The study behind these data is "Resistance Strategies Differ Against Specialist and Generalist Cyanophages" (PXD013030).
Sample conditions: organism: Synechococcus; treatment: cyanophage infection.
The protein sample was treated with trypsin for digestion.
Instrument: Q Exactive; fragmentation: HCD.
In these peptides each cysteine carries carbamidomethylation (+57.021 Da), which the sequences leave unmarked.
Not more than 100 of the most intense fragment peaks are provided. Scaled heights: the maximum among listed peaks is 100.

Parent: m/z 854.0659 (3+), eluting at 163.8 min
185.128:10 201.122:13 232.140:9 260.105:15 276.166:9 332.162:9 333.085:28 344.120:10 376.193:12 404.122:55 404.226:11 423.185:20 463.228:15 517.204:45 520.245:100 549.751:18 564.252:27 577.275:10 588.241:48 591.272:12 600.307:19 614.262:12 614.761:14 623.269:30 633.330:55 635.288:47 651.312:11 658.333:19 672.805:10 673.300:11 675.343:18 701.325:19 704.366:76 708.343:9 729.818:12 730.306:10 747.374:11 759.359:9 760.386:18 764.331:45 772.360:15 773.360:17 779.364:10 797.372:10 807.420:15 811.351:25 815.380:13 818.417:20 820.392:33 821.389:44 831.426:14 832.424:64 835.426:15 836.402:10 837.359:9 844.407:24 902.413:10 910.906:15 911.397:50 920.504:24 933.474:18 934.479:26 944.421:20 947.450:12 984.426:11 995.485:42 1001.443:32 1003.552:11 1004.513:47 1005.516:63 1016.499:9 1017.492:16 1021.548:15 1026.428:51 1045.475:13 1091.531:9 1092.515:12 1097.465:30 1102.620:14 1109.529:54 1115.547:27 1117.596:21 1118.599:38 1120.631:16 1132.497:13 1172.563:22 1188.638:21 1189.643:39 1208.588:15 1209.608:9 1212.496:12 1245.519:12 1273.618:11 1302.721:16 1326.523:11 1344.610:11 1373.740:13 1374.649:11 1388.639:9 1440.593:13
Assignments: [(260.105, "b3"), (276.166, "y2"), (404.226, "y3"), (564.252, "y4"), (635.288, "y5"), (708.343, "b7"), (759.359, "b15-NH3 2+"), (764.331, "y6"), (807.420, "b8"), (911.397, "y7"), (920.504, "b9"), (1003.552, "b10-H2O"), (1021.548, "b10"), (1026.428, "y8"), (1097.465, "y9"), (1102.620, "b11-H2O"), (1120.631, "b11"), (1212.496, "y10"), (1326.523, "y11"), (1440.593, "y12")]
Proposed peptide: GMALPHTVITVNNDADFEACQTR - secure
Mods: only the fixed ones
Formula: C107H170N32O37S2
Mass error: -3.4 ppm
Matched intensity: 20%
Order not shown by the fragments: G1-A3, L4-T7, T22-R23